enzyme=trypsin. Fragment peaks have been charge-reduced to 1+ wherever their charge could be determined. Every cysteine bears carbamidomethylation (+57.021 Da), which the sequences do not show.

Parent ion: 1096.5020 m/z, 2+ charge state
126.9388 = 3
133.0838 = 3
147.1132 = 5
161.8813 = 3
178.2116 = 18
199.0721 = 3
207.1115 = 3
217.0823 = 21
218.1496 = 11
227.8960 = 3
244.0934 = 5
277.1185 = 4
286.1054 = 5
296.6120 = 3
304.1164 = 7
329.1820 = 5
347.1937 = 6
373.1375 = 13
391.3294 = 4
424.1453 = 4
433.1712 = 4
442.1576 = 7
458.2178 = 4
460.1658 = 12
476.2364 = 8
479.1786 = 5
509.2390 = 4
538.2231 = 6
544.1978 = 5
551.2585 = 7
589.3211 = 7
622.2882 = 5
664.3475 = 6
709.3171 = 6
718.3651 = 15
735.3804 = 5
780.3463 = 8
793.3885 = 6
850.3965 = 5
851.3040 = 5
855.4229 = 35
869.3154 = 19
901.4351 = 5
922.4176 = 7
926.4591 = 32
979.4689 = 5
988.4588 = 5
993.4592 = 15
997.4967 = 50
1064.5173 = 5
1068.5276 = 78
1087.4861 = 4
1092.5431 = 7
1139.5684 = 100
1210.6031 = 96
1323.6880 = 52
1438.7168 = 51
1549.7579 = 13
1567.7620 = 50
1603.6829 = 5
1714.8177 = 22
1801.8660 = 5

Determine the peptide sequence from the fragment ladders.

For precursor m/z 1096.5020 and charge 2+: neutral mass 2190.989 Da.

Stepping through the y ions from the C-terminus, beginning from water plus a proton (19.018):
y1 147.1132: +128.0954 = K
y2 218.1496: +71.0364 = A
y3 347.1937: +129.0441 = E
y4 476.2364: +129.0427 = E
y5 589.3211: +113.0847 = L/I
y6 718.3651: +129.0440 = E
y7 855.4229: +137.0578 = H
y8 926.4591: +71.0362 = A
y9 997.4967: +71.0376 = A
y10 1068.5276: +71.0309 = A
y11 1139.5684: +71.0408 = A
y12 1210.6031: +71.0347 = A
y13 1323.6880: +113.0849 = L/I
y14 1438.7168: +115.0288 = D
y15 1567.7620: +129.0452 = E
y16 1714.8177: +147.0557 = F
y17 1801.8660: +87.0483 = S
Subtracting the last y ion from MH+: 390.13 = an unresolved gap

b ions: N-terminus first, starting mass one proton (1.007):
b2 217.0823: +216.0750 = a gap that may be D + T, or E + S (this step gives no order)
b3 304.1164: +87.0341 = S
b ion 869.3154: +565.1990 = an unresolved gap
b ion 1603.6829: +734.3675 = an unresolved gap

Joining the ladders at b 304.1164 and y 1801.8660: 87.02 = S

Partial sequence: <216.0750>SSSFEDLAAAAAHELEEAK. Each L may be isoleucine.

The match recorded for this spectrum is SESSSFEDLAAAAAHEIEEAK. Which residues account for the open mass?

216.0750 = SE (calculated 216.075)
Calculated mass 2190.992 Da; observed 2190.989 Da.

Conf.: 0.99
Interpreted peaks: [(147.11, "y1"), (199.07, "b2-H2O"), (217.08, "b2"), (218.15, "y2"), (277.12, "int. FE"), (286.11, "b3-H2O"), (304.12, "b3"), (329.18, "y3-H2O"), (347.19, "y3"), (373.14, "b4-H2O"), (460.17, "b5-H2O"), (476.24, "y4"), (479.18, "int. SFED"), (509.24, "int. HEIE"), (589.32, "y5"), (718.37, "y6"), (851.30, "b8-H2O"), (855.42, "y7"), (869.32, "b8"), (901.44, "y17++"), (926.46, "y8"), (988.46, "y19++"), (997.50, "y9"), (1068.53, "y10"), (1087.49, "prec-H2O++"), (1139.57, "y11"), (1210.60, "y12"), (1323.69, "y13"), (1438.72, "y14"), (1549.76, "y15-H2O"), (1567.76, "y15"), (1603.68, "b16"), (1714.82, "y16"), (1801.87, "y17")]